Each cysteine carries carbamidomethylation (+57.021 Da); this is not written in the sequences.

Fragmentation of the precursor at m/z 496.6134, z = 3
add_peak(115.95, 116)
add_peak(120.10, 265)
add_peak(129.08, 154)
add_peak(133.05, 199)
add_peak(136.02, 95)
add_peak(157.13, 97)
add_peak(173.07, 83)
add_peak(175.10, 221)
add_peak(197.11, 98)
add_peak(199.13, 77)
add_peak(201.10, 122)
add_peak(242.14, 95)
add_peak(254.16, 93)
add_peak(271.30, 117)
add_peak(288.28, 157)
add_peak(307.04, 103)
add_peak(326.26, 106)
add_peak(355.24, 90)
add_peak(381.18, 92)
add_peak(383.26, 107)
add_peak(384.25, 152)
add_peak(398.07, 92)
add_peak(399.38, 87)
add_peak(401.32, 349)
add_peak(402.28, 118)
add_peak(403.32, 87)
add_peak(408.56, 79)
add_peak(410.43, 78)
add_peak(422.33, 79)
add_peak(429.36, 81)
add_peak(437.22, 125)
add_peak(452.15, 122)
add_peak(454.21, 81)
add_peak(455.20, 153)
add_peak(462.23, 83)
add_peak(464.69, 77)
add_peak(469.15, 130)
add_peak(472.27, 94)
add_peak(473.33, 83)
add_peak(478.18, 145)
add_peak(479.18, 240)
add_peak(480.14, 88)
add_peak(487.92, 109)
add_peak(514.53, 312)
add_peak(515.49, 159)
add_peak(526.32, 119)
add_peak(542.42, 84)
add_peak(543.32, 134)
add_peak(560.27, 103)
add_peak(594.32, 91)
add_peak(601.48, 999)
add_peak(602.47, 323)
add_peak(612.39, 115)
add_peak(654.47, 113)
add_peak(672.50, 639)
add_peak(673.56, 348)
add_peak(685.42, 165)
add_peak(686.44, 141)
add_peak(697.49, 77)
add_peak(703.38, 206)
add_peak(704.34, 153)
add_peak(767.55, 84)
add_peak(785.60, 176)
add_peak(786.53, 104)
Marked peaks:
m/z 175.10: y(1) +R
m/z 288.28: y(2) +L
m/z 401.32: y(3) +L
m/z 514.53: y(4) +L
m/z 601.48: y(5) +S
m/z 672.50: y(6) +A
m/z 785.60: y(7) +L
m/z 242.14: b(2) +QL
m/z 472.27: b(4) +TE
m/z 543.32: b(5) +A
m/z 703.38: b(6) +C
m/z 408.56: b(7)²⁺ +L
m/z 487.92: b(9)²⁺ +AS
m/z 157.13: y(1)-H2O
m/z 326.26: b(3)-NH3
m/z 526.32: b(5)-NH3
m/z 402.28: y(3) 13C
m/z 602.47: y(5) 13C
m/z 673.56: y(6) 13C
m/z 786.53: y(7) 13C
Proposed sequence: QLTEACLASLLLR (confidence 0.99)
Modifications: only the fixed ones; Error: +0.4 ppm; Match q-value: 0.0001; Species: Toxoplasma gondii; Neutral mass: 1486.818 Da; Order taken from the database: Q1-L2, T3-E4

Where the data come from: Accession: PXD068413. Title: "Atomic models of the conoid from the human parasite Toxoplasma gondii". The specimen is from Toxoplasma gondii. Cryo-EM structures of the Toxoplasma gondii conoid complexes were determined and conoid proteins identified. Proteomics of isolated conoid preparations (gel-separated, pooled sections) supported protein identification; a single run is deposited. Proteins were proteolysed with trypsin. Measured on Orbitrap Eclipse. MS2 resolution: low (0.5 m/z tolerance).